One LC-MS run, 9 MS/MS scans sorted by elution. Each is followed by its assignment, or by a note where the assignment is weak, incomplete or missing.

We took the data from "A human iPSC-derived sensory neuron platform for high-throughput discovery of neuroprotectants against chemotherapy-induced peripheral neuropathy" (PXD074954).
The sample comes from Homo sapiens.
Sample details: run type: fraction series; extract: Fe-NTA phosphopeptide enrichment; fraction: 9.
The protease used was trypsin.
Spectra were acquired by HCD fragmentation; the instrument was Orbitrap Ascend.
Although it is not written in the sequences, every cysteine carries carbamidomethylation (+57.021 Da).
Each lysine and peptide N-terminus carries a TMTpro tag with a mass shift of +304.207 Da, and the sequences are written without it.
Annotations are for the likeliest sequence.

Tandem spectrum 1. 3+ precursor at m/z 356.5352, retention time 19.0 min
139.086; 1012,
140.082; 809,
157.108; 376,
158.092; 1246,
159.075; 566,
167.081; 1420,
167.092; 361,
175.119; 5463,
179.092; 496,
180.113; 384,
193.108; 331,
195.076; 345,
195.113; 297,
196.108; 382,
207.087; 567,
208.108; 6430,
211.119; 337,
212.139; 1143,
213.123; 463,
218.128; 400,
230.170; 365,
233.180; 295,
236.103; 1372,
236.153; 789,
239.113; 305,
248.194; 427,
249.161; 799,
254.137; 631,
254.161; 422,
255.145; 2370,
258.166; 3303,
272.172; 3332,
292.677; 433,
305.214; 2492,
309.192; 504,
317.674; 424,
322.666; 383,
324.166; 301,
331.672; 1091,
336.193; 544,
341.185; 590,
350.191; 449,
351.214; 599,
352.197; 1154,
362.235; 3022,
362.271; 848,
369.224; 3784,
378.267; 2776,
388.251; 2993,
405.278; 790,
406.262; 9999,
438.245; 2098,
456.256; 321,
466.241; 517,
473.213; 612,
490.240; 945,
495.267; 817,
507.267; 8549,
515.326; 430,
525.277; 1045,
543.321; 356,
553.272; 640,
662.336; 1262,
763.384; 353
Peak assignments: 139.09: internal S(-18.01)P-CO, 157.11: y1-H2O, 158.09: y1-NH3, 167.08: internal S(-18.01)P, 175.12: y1, 195.11: internal PP, 254.14: y5-H2O^2, 254.16: y2-H2O, 255.15: y2-NH3, 272.17: y2, 305.21: tag ion, 322.67: y6-H2O^2, 331.67: y6^2, 341.19: b4-H2O^2, 350.19: b4^2, 351.21: y3-H2O, 352.20: y3-NH3, 369.22: y3, 378.27: a1, 406.26: b1, 438.25: y4, 507.27: y5-H2O, 515.33: a2, 525.28: y5, 543.32: b2, 662.34: y6
Peptide candidates:
* THSS(-18.01)PPR - toss-up
* THS(-18.01)SPPR - long shot

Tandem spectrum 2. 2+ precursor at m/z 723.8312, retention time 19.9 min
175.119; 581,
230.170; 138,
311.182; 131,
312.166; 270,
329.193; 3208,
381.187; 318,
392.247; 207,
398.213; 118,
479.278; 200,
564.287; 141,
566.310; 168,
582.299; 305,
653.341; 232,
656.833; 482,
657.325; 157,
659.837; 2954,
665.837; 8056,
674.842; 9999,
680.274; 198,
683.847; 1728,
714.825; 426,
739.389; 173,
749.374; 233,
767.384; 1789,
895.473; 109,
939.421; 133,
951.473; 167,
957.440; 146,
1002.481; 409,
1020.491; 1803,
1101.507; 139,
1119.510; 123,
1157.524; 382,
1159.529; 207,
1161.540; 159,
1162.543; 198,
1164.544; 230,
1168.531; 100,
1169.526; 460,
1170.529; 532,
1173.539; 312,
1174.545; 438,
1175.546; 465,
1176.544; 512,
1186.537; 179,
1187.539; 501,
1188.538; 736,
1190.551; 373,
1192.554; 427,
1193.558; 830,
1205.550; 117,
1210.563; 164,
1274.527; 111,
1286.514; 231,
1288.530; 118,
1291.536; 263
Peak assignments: 175.12: y1, 311.18: y3-H2O, 312.17: y3-NH3, 329.19: y3, 392.25: b1, 398.21: y4-H3PO4, 479.28: b2, 566.31: b3, 582.30: y6-H3PO4, 653.34: b4, 674.84: prec-H3PO4^2, 680.27: y6, 714.83: prec-H2O^2, 739.39: a5, 749.37: b5-H2O, 767.38: b5, 951.47: b7, 957.44: y10-H3PO4, 1020.49: b8-H3PO4
Peptide candidates:
* SSSSNPSS(+79.97)PGR - near certain
Modifications: phosphorylation on S8
Precursor error: +0.4 ppm
Bond coverage: 8 of 10
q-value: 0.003

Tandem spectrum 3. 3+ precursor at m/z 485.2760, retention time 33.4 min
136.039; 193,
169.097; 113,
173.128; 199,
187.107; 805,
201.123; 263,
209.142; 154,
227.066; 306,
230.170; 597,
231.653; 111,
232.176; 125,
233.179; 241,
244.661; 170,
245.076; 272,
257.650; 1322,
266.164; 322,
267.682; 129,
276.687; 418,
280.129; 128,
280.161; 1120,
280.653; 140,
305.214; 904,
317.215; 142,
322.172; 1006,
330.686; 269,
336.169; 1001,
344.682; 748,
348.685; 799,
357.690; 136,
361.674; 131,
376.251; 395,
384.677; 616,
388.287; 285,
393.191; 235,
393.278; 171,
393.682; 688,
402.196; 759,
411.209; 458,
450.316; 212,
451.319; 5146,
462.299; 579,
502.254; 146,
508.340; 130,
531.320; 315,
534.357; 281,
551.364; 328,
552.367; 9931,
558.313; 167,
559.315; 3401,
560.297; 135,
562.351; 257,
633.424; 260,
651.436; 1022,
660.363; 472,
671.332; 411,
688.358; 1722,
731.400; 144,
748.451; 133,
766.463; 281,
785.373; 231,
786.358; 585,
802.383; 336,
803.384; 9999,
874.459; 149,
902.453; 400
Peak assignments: 173.13: internal VT-CO, 201.12: internal VT, 227.07: internal ED-H2O, 245.08: internal ED, 267.68: y2-H2O^2, 276.69: y2^2, 305.21: tag ion, 317.22: y3-H2O^2, 376.25: b1, 451.32: y1, 531.32: a3, 534.36: y2-H2O, 552.37: y2, 559.32: b3, 633.42: y3-H2O, 651.44: y3, 660.36: a4, 671.33: b4-NH3, 688.36: b4, 748.45: y4-H2O, 766.46: y4, 785.37: b5-H2O, 786.36: b5-NH3, 803.38: b5, 874.46: a6, 902.45: b6
Peptide candidates:
* AS(-18.01)NEDVTK - very likely
Modifications: dehydration on S2
Precursor error: -0.5 ppm
Bond coverage: 6 of 7
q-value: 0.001

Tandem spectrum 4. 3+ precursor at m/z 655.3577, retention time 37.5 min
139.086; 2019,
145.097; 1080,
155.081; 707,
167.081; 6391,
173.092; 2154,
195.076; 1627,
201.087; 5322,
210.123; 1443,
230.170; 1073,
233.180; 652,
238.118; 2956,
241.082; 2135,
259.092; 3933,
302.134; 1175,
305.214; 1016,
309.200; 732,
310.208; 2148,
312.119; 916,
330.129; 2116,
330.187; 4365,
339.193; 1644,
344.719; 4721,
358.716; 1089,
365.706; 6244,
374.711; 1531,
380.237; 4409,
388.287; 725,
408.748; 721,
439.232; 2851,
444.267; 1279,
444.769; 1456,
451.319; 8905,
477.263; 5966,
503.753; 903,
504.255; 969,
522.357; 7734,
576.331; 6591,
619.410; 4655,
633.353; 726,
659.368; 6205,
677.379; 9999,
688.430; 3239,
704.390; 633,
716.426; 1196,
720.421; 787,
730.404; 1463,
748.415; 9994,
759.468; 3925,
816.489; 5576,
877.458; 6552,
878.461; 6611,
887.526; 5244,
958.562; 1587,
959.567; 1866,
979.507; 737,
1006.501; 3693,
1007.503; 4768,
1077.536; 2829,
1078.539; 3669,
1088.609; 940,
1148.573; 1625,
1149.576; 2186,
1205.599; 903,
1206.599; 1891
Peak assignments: 139.09: internal S(-18.01)P-CO, 145.10: internal TA-CO, 155.08: internal TA-H2O, 167.08: internal S(-18.01)P, 173.09: internal TA, 201.09: internal AE, 238.12: internal AS(-18.01)P, 241.08: internal EE-H2O, 259.09: internal EE, 302.13: internal TAE, 305.21: tag ion, 310.21: y3^2, 312.12: internal AEE-H2O, 330.13: internal AEE, 344.72: y4^2, 380.24: y5^2, 408.75: y6^2, 444.27: y7^2, 444.77: y7^2 isotope, 451.32: y1, 477.26: b2, 522.36: y2, 576.33: b3, 619.41: y3, 659.37: b4-H2O, 677.38: b4, 688.43: y4, 720.42: a5, 730.40: b5-H2O, 748.42: b5, 759.47: y5, 816.49: y6, 877.46: b6, 878.46: b6 isotope, 887.53: y7, 958.56: y8, 959.57: y8 isotope, 1006.50: b7, 1077.54: b8, 1078.54: b8 isotope, 1148.57: b9, 1149.58: b9 isotope, 1205.60: b10
Peptide candidates:
* GDVTAEEAAGAS(-18.01)PAK - very likely
Modifications: dehydration on S12
Precursor error: +0.3 ppm
Bond coverage: 13 of 14
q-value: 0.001

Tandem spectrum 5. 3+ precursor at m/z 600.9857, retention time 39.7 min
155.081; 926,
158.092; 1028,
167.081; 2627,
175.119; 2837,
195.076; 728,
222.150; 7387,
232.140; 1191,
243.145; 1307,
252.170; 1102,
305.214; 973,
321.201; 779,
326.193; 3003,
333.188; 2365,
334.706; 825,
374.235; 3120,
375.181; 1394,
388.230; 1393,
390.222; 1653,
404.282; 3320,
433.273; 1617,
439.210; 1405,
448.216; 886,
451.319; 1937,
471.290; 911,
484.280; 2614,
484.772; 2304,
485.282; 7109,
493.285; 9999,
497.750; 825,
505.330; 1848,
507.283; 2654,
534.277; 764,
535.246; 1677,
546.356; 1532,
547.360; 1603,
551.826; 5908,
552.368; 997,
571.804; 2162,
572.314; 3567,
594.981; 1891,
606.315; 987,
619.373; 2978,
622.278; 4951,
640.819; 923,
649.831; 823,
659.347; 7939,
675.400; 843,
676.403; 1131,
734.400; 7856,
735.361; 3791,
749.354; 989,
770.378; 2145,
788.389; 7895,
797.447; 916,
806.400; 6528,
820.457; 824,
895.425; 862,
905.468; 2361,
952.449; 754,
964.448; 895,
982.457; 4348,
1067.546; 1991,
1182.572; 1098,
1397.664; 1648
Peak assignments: 158.09: y1-NH3, 175.12: y1, 232.14: y2, 243.15: y5^2, 305.21: tag ion, 388.23: y4, 404.28: b1, 485.28: y5, 505.33: b2, 534.28: y11^2, 572.31: y6, 594.98: prec-H2O^3, 619.37: b3, 659.35: y7, 734.40: b4, 770.38: y8-H2O, 788.39: y8, 1067.55: y11, 1182.57: y12, 1397.66: y14
Peptide candidates:
* VTNDIS(-18.01)PESSPGVGR - very likely
Modifications: dehydration on S6
Precursor error: +0.8 ppm
Bond coverage: 11 of 14
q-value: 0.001

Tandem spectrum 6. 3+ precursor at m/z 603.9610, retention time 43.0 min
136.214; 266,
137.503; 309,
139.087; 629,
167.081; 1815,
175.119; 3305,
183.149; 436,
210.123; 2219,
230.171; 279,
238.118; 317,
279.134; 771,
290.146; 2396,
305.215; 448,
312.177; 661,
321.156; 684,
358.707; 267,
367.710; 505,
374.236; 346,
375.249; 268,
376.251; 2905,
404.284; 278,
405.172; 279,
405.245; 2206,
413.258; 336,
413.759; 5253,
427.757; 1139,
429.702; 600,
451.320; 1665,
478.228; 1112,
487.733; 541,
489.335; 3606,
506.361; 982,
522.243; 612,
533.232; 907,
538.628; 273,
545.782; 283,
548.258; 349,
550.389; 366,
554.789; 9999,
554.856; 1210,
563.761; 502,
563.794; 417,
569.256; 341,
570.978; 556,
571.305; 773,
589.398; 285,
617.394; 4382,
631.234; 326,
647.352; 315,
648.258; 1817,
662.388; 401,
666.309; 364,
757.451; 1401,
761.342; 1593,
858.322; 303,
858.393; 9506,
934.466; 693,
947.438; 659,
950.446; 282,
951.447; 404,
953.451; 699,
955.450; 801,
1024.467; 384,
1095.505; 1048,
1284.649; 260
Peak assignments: 175.12: y1, 290.15: y2, 305.22: tag ion, 376.25: b1, 405.17: y3, 429.70: y7^2, 478.23: y8^2, 489.34: b2, 533.23: y4, 548.26: y10-H3PO4^2, 569.26: internal PLDQD, 571.31: prec-H3PO4^3, 589.40: a3, 617.39: b3, 631.23: y5-NH3, 648.26: y5, 666.31: internal PPLDQD, 757.45: b5-H3PO4, 761.34: y6, 858.39: y7, 934.47: b6-H2O, 955.45: y8, 1024.47: y9-H3PO4, 1095.51: y10-H3PO4
Peptide candidates:
* ALQAS(+79.97)PPLDQDDR - near certain
Modifications: phosphorylation on S5
Precursor error: -1.0 ppm
Bond coverage: 11 of 12
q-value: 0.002

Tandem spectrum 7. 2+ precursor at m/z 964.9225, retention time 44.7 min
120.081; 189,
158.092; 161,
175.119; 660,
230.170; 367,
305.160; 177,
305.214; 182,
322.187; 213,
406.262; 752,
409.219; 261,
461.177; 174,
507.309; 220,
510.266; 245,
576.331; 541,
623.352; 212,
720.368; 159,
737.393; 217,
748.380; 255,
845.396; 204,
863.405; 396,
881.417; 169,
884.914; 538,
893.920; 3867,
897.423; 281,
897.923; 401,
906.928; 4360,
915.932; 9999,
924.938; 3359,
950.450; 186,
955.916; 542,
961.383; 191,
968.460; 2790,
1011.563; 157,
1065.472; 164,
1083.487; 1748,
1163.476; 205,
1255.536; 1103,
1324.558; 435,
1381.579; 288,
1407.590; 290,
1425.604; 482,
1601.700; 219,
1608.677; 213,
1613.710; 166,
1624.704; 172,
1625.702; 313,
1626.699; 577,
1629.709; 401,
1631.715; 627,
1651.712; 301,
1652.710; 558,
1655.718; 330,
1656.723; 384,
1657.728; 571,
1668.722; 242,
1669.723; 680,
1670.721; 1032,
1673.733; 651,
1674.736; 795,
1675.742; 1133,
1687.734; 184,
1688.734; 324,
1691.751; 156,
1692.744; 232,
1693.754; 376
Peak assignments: 120.08: imm F, 158.09: y1-NH3, 175.12: y1, 305.16: y2-NH3, 305.21: tag ion, 322.19: y2, 406.26: b1, 409.22: y3, 507.31: b2, 510.27: y4, 576.33: b3-H3PO4, 623.35: y5, 720.37: y6-NH3, 737.39: y6, 748.38: b5-H3PO4, 863.41: b6-H3PO4, 897.42: y7, 915.93: prec-H3PO4^2, 950.45: y8-H2O, 955.92: prec-H2O^2, 961.38: b6, 968.46: y8, 1065.47: y9-H2O, 1083.49: y9, 1255.54: y11, 1324.56: y12-H3PO4, 1425.60: y13-H3PO4
Peptide candidates:
* TTS(+79.97)GDDACNLTSFR - near certain
Modifications: phosphorylation on S3
Precursor error: -0.2 ppm
Bond coverage: 12 of 13

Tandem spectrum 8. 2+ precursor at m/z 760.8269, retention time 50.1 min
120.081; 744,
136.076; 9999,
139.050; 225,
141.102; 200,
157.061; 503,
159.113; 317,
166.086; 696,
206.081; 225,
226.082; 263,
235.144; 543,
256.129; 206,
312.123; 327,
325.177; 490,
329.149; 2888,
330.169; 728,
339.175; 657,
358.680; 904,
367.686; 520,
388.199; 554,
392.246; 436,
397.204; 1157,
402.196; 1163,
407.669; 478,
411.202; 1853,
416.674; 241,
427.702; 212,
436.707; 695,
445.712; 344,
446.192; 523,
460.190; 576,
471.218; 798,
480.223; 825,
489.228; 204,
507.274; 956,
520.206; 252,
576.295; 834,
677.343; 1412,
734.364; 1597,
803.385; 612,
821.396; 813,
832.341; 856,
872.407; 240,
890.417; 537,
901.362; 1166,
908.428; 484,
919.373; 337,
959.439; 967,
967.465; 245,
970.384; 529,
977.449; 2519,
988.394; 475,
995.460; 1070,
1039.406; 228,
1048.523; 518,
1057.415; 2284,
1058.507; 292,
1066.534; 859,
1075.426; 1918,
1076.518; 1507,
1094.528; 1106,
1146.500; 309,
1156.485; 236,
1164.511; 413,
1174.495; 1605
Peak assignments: 120.08: imm F, 136.08: imm Y, 166.09: y1, 329.15: y2, 392.25: b1, 507.27: b2, 576.30: b3-H3PO4, 677.34: b4-H3PO4, 734.36: b5-H3PO4, 821.40: b6-H3PO4, 832.34: b5, 901.36: b6-H2O, 908.43: b7-H3PO4, 919.37: b6, 988.39: b7-H2O, 995.46: b8-H3PO4, 1075.43: b8-H2O, 1094.53: b9-H3PO4, 1174.50: b9-H2O
Peptide candidates:
* SDS(+79.97)TGSSSVYF - very likely
Modifications: phosphorylation on S3
Precursor error: -0.8 ppm
Bond coverage: 6 of 10
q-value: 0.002

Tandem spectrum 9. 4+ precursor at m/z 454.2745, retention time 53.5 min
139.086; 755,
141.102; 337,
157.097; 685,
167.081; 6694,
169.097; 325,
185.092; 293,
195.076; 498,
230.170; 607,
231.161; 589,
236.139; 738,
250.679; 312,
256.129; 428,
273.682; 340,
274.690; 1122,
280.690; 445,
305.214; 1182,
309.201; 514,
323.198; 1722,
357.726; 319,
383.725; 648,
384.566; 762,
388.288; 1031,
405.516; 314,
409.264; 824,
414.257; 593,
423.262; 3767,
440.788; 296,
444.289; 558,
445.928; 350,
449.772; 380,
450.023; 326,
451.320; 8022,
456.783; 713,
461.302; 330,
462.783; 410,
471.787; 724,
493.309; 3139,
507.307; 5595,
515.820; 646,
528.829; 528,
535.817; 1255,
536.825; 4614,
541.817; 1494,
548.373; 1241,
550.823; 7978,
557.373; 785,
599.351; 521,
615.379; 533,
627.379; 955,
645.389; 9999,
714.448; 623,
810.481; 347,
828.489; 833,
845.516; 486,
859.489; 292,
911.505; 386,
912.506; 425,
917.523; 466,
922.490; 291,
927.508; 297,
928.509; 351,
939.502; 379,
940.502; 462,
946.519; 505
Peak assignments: 139.09: internal PS(-18.01)-CO, 141.10: internal PA-CO, 157.10: internal PS-CO, 167.08: internal PS(-18.01), 169.10: internal PA, 185.09: internal PS, 231.16: b1^2, 256.13: internal SPA, 274.69: y2^2, 305.21: tag ion, 309.20: y3^2, 357.73: y4^2, 414.26: b5-H2O^2, 423.26: b5^2, 449.77: prec-H2O^4, 450.02: prec-NH3^4, 451.32: y1, 462.78: b6-H2O^2, 471.79: b6^2, 507.31: b7^2, 541.82: b8-H2O^2, 548.37: y2, 550.82: b8^2, 557.37: b2-NH3, 599.35: b9^2, 714.45: y4, 828.49: b5-NH3, 845.52: b5
Peptide candidates:
* RLPSSPASPS(-18.01)PK - very likely
Modifications: dehydration on S10
Precursor error: -1.0 ppm
Bond coverage: 8 of 11
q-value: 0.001